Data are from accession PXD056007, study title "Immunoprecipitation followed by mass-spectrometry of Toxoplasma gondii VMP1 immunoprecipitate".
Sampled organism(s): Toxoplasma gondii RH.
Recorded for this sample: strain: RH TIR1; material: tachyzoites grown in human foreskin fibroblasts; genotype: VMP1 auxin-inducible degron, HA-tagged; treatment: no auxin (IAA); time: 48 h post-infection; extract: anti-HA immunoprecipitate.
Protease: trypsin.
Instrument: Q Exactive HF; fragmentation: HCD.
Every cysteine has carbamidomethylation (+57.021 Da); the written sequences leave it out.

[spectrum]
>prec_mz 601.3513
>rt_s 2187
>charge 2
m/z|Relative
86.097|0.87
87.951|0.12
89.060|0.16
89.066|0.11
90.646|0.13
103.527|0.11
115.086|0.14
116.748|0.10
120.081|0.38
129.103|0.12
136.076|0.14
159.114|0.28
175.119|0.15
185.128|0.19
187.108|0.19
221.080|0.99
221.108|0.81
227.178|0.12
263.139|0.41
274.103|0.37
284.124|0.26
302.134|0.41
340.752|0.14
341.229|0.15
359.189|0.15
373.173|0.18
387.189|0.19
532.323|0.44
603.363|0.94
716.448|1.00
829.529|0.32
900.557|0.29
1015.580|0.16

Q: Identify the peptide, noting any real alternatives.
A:
1. VSDALLAIRPF (99%)

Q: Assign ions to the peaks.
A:
- y6, 716.448
- y5, 603.363
- Imm-L/I, 86.097
- y4, 532.323
- b3, 302.134
- y2, 263.139
- Imm-F, 120.081
- int SDA, 274.103
- y7, 829.529
- y8, 900.557
- a2, 159.114
- b3-H2O, 284.124
- b2, 187.108
- int SDAL, 387.189
- int AL, 185.128
- b4, 373.173
- y9, 1015.580
- int AIR, 341.229

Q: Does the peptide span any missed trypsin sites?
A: None were missed.

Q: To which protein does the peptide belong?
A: Transmembrane protein (TGVEG_305270, A0A125YSL1), residues 604 to 614 (shared; other genes: 1).

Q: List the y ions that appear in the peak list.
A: y2, y4, y5, y6, y7, y8 and y9.

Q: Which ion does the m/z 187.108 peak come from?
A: The peak at m/z 187.108 is the ion b2, which here means the first 2 residues (VS), charge 1+.